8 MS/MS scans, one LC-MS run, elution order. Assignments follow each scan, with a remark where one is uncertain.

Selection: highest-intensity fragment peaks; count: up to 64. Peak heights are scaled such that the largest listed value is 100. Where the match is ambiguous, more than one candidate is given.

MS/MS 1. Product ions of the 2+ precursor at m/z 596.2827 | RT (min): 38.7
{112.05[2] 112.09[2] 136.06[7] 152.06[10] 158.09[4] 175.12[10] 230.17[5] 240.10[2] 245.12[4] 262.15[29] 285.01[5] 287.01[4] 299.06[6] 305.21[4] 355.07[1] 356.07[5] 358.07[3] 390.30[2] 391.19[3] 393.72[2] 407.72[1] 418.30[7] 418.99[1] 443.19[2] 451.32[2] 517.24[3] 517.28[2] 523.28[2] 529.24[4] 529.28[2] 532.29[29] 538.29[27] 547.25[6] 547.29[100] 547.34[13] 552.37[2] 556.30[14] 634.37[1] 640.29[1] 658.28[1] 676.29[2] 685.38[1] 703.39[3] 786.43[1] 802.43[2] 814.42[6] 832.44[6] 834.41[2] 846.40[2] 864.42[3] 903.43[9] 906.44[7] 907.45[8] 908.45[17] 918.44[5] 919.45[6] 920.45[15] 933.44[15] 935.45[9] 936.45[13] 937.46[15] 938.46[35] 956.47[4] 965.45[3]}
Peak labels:
175.12,y1
262.15,y2
391.19,y3
418.30,b1
547.34,b2
634.37,b3
158.09,y1-NH3
245.12,y2-NH3
547.25,y5-H3PO4
676.29,y6-H3PO4
703.39,b4-H3PO4
832.44,b5-H3PO4
390.30,a1
547.29,p-H3PO4^2
112.09,imm(R-NH3)
305.21,cleaved tag
Likeliest peptide: [+304.2071]-LESS[+79.9663]ESR
ID confidence: high, 95%
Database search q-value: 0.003
Protein: Prelamin-A/C (Lmna, P48678)
Order not fixed by the main ion series: none

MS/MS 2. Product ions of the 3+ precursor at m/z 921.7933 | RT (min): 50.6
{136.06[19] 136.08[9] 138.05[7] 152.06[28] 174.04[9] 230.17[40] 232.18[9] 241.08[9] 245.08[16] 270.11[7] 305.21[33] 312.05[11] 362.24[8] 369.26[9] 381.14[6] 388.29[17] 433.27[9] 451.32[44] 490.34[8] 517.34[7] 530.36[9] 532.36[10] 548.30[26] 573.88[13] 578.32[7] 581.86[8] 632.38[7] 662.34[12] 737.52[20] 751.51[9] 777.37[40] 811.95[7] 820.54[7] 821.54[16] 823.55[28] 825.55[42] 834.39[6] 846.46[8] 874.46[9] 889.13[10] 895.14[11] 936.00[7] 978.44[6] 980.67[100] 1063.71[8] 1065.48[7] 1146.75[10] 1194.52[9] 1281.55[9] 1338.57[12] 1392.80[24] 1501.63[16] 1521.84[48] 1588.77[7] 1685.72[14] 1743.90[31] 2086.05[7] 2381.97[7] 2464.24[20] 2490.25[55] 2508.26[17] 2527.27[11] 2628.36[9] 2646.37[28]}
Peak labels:
451.32,y1
980.67,y3
362.24,b1
433.27,b2
548.30,b3
662.34,b4
777.37,b5
834.39,b6
978.44,b8
1065.48,b9
1194.52,b10
1281.55,b11
1338.57,b12
1501.63,b13
1063.71,y4-H3PO4
532.36,y4-H3PO4^2
1685.72,b15-H3PO4
889.13,p-H3PO4^3
136.08,imm(Y)
305.21,cleaved tag
Likeliest peptide: [+304.2071]-GADNDGSGSESGYTT[+79.9663]PK[+304.2071]K[+304.2071]
ID confidence: very high, 99%
Protein: FMR1-interacting protein NUFIP2 (Nufip2, Q5F2E7)
Order not fixed by the main ion series: S7-G8, T14-T15, P16-K17

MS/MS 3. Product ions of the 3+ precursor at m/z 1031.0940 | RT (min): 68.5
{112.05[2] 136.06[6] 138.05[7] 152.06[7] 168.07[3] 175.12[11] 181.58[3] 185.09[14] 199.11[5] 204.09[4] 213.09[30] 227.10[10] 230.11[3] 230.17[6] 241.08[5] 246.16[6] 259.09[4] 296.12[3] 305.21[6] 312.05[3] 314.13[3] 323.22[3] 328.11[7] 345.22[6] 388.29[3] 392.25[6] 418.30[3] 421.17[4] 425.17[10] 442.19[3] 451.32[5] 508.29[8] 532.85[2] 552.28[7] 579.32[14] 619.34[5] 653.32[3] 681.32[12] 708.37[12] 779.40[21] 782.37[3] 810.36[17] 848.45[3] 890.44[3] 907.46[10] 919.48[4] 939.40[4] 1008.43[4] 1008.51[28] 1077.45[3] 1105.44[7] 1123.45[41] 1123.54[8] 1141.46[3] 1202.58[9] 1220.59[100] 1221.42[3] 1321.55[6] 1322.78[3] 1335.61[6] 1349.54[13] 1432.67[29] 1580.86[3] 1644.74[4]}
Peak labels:
175.12,y1
246.16,y2
345.22,y3
508.29,y4
579.32,y5
708.37,y6
779.40,y7
907.46,y8
1008.51,y9
1123.54,y10
1220.59,y11
1335.61,y12
1432.67,y13
1644.74,y15
1141.46,y20^2
392.25,b1
552.28,b2
681.32,b3
810.36,b4
939.40,b5
1221.42,b7
890.44,y8-NH3
1202.58,y11-H2O
1008.43,b6-H3PO4
1123.45,b7-H3PO4
1349.54,b9-H3PO4
653.32,a3
782.37,a4
185.09,int DP-CO
199.11,int PE-CO
213.09,int DP
227.10,int PE
230.11,int TQ
241.08,int EE-H2O
259.09,int EE
296.12,int PDT-H2O
314.13,int PDT
328.11,int DPD
425.17,int PDPD
442.19,int PDTQ
305.21,cleaved tag
Likeliest peptide: [+304.2071]-SC[+57.0215]EEES[+79.9663]DPEPDPDPDTQAEAYVAR
ID confidence: very high, 99%
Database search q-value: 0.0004
Protein: F-box/WD repeat-containing protein 9 (Fbxw9, F8VPX2)
Order not fixed by the main ion series: S6-D7, P8-E9, P10-D11

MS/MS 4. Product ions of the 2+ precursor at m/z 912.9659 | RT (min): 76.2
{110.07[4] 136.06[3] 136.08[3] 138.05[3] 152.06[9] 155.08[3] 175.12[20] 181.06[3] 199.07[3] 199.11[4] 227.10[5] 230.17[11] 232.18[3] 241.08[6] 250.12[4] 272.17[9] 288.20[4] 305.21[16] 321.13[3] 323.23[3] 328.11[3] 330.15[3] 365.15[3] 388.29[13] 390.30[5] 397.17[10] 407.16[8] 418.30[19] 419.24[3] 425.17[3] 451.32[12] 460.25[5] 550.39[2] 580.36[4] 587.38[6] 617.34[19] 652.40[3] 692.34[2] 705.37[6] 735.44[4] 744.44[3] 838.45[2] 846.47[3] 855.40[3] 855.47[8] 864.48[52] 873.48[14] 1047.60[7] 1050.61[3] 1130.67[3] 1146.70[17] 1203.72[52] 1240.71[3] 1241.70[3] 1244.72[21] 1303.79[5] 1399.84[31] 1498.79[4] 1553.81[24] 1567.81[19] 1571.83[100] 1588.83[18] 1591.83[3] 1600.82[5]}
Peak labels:
175.12,y1
288.20,y2
419.24,y3
617.34,y5
1146.70,y7
1203.72,y8
1399.84,y10
241.08,b2-H2O
328.11,b3-H3PO4
425.17,b4-H3PO4
330.15,int PTM
587.38,int GPK[+304.2071]
305.21,cleaved tag
Likeliest peptide: [+42.0106]-SES[+79.9663]PVGPK[+304.2071]PTMLR
ID confidence: low, 50%
Also possible: [+42.0106]-S[+79.9663]ESPVGPK[+304.2071]PTMLR [low, 50%]
These differ only in where the modification sits.
Protein: Tensin-3 (Tns3, Q5SSZ5)

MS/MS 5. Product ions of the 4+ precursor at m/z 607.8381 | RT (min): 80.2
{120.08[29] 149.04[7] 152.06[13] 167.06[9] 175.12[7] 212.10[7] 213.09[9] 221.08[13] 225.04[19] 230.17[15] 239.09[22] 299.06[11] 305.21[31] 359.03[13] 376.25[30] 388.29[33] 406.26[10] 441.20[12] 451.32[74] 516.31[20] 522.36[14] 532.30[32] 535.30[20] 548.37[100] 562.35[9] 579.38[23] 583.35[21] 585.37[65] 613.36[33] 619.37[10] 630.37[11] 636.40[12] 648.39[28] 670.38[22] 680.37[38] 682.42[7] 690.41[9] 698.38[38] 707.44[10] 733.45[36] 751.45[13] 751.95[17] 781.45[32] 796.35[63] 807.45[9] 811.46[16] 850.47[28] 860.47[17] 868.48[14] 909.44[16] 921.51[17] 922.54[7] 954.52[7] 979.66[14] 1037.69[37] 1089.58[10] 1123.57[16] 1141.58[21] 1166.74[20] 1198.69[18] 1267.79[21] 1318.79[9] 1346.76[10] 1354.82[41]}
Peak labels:
451.32,y1
548.37,y2
1037.69,y4
1166.74,y5
1267.79,y6
1354.82,y7
751.45,y8^2
376.25,b1
532.30,b3-H3PO4
796.35,b5-H2O
909.44,b6-H2O
619.37,int EGK[+304.2071]
120.08,imm(F)
305.21,cleaved tag
751.95,y8^2 isotope
Likeliest peptide: [+304.2071]-ASS[+79.9663]PSLFSTEGK[+304.2071]PK[+304.2071]
ID confidence: moderate, 80%
Also possible: [+304.2071]-AS[+79.9663]SPSLFSTEGK[+304.2071]PK[+304.2071] [very low, 20%]
These differ only in where the modification sits.
Protein: SH3 domain-containing kinase-binding protein 1 (Sh3kbp1, Q8R550)
Apparently also in the isolation window: [+304.2071]-ETIPDIDPNAK[+304.2071] [z=3] - y2 522.36, b2 535.30, y3 636.40, b3 648.39, y4 733.45, b5 860.47

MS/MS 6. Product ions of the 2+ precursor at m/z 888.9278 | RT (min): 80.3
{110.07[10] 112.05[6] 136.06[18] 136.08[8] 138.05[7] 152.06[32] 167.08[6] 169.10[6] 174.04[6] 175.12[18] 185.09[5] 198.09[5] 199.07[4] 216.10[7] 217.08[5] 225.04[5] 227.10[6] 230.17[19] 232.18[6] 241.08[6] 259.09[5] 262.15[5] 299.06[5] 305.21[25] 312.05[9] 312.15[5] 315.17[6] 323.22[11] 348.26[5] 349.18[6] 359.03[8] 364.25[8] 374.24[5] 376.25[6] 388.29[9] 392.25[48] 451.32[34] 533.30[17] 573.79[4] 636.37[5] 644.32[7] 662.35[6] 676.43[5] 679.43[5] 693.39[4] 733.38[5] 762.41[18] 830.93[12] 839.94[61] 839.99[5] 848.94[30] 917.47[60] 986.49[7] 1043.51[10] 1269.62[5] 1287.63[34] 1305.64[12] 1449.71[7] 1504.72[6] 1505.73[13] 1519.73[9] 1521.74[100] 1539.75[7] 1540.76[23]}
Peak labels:
175.12,y1
262.15,y2
349.18,y3
533.30,y5
662.35,y6
733.38,y7
917.47,y9
392.25,b1
636.37,b3
693.39,b4
986.49,y10-H3PO4
1043.51,y11-H3PO4
1287.63,y13-H3PO4
762.41,b5-H3PO4
364.25,a1
839.94,p-H3PO4^2
305.21,cleaved tag
Likeliest peptide: [+304.2071]-SPFGS[+79.9663]PSAEALSSR
ID confidence: very high, 99%
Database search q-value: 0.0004
Protein: GRB2-associated and regulator of MAPK protein (Garem1, Q3UFT3)
Order not fixed by the main ion series: P2-F3, P6-S7, A10-L11

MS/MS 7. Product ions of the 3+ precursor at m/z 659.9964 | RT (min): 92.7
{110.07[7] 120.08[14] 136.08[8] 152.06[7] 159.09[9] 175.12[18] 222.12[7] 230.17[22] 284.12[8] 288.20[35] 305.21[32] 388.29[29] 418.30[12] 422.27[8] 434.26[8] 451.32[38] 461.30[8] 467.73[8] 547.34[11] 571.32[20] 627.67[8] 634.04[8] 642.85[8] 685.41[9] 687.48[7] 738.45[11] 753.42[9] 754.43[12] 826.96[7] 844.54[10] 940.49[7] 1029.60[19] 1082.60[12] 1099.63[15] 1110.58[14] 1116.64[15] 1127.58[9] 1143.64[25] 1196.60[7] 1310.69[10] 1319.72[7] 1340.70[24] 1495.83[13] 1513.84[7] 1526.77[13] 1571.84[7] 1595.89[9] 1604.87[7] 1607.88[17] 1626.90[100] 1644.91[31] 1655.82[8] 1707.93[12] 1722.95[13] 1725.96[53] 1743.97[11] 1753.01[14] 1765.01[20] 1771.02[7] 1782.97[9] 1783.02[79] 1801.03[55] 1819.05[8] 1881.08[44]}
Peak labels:
175.12,y1
288.20,y2
571.32,y5
418.30,b1
687.48,b3
1127.58,b7
753.42,y7-H3PO4
422.27,b5-H3PO4^2
1029.60,b7-H3PO4
1196.60,b8-H3PO4
305.21,cleaved tag
Likeliest peptide: [+304.2071]-LLRSS[+79.9663]ADS[+79.9663]LPGELR
ID confidence: low, 50%
Also possible: [+304.2071]-LLRS[+79.9663]SADS[+79.9663]LPGELR [low, 40%]
These differ only in where the modification sits.
Protein: Nuclear receptor coactivator 5 (Ncoa5, B7ZC24)

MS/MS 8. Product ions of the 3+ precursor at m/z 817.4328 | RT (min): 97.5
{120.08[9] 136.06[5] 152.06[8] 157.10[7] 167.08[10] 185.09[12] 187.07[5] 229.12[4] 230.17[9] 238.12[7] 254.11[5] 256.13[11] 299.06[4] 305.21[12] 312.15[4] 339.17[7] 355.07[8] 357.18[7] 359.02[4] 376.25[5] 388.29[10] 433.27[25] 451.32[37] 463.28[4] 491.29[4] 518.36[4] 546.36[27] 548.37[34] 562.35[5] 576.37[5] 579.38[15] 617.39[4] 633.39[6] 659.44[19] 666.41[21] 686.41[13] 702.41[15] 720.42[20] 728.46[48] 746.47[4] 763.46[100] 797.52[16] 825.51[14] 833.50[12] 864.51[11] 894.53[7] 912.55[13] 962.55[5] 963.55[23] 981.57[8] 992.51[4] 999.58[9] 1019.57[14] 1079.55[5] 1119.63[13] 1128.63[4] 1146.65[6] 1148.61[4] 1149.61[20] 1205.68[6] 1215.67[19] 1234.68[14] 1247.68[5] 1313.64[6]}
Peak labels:
451.32,y1
579.38,y2
666.41,y3
763.46,y4
864.51,y5
1119.63,y8
433.27,b1
546.36,b2
659.44,b3
562.35,y2-NH3
728.46,b4-H3PO4
825.51,b5-H3PO4
912.55,b6-H3PO4
992.51,b6-H2O
999.58,b7-H3PO4
1079.55,b7-H2O
1146.65,b8-H3PO4
1313.64,b9-H2O
518.36,a2
157.10,int PS-CO
167.08,int PS-H2O
185.09,int PS
238.12,int PSA-H2O
256.13,int PSA
357.18,int PSAT
120.08,imm(F)
305.21,cleaved tag
Likeliest peptide: [+304.2071]-QLLS[+79.9663]PSSFSPSATPSQK[+304.2071]
ID confidence: high, 90%
Also possible: [+304.2071]-QLLSPS[+79.9663]SFSPSATPSQK[+304.2071] [very low, 5%]
These differ only in where the modification sits.
Protein: DNA polymerase alpha subunit B (Pola2, P33611)
Order not fixed by the main ion series: S4-S9, P10-A12

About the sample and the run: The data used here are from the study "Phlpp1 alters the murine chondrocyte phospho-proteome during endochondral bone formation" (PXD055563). Source organism: Mus musculus. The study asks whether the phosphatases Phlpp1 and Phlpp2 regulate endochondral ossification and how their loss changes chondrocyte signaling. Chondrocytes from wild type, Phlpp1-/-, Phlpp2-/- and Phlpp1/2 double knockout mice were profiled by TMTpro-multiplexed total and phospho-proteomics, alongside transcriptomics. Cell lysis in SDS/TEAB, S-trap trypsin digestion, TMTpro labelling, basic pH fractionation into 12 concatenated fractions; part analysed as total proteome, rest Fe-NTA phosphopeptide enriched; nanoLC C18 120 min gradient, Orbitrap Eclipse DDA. Peptides were generated by digestion with trypsin.